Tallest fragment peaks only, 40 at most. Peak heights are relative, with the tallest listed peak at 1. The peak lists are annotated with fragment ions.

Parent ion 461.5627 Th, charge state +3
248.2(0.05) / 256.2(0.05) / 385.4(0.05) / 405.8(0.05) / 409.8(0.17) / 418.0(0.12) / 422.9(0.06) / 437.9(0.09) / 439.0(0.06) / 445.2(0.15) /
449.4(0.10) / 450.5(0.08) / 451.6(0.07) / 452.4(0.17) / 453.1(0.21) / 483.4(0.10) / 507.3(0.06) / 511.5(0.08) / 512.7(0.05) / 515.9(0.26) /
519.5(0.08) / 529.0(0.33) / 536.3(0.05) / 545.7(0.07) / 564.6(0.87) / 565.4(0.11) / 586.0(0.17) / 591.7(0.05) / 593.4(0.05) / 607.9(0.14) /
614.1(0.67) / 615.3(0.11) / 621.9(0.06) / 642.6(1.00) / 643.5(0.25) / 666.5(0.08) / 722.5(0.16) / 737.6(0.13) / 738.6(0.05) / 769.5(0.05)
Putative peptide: no reliable match
Precursor neutral mass: 1381.666 Da

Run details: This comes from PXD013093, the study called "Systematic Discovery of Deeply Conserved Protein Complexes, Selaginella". Derived from Selaginella moellendorffii. Conditions of this sample: run type: fraction series; material: green tissue; extract: native protein extract, size exclusion chromatography; fraction: SEC fraction 26. Proteolysis: trypsin. MS instrument: Orbitrap Fusion Lumos. Low-resolution MS/MS; allow 0.5 m/z on fragment masses.